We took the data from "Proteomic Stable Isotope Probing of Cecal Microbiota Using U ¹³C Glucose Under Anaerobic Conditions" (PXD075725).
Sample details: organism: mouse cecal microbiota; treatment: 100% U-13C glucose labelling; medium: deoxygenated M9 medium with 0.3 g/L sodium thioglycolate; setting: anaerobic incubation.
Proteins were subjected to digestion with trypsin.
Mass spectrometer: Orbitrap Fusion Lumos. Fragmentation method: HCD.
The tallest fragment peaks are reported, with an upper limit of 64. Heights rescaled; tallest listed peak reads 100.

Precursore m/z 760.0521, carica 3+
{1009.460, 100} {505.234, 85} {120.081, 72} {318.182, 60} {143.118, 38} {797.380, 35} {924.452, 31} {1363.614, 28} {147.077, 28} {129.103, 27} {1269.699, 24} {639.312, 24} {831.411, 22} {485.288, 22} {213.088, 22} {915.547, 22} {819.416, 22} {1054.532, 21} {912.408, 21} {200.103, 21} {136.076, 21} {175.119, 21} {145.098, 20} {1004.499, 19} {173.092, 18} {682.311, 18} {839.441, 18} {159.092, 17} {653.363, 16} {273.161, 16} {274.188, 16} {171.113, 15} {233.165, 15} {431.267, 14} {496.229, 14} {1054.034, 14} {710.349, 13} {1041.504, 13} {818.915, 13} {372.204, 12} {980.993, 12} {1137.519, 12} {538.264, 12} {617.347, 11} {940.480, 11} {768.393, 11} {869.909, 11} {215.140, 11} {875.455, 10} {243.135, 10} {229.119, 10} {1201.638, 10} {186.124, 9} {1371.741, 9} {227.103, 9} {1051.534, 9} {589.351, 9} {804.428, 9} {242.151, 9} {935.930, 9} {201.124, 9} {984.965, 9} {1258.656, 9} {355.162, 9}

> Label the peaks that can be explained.
175.119	y1 +R
538.264	y4 +FTD
639.312	y5 +T
710.349	y6 +A
797.380	y7 +S
912.408	y8 +D
1009.460	y9 +P
505.234	y9²⁺
1137.519	y11 +GA
1363.614	y13 +PE
682.311	y13²⁺
831.411	y16²⁺ +GKL
924.452	y17²⁺ +W
980.993	y18²⁺ +L
1054.532	y19²⁺ +F
171.113	b2 +GL
318.182	b3 +F
431.267	b4 +L
617.347	b5 +W
915.547	b8 +GKL
1269.699	b12
496.229	y9-H2O²⁺
143.118	a2
589.351	a5
145.098	int(AT-CO)
173.092	int(AT)
186.124	int(GK)
213.088	int(PD)
227.103	int(PE)
355.162	int(PEGA)
372.204	int(WGK)
485.288	int(LWGK)
120.081	immonium F
159.092	immonium W

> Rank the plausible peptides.
GLFLWGKLPEGAPDSATFTDR
Estimated confidence: 99%

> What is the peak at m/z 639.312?
The signal at m/z 639.312 is annotated y5: the last 5 residues (TFTDR), charge 1+.

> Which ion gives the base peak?
m/z 1009.460 is y9: the last 9 residues (PDSATFTDR), charge 1+.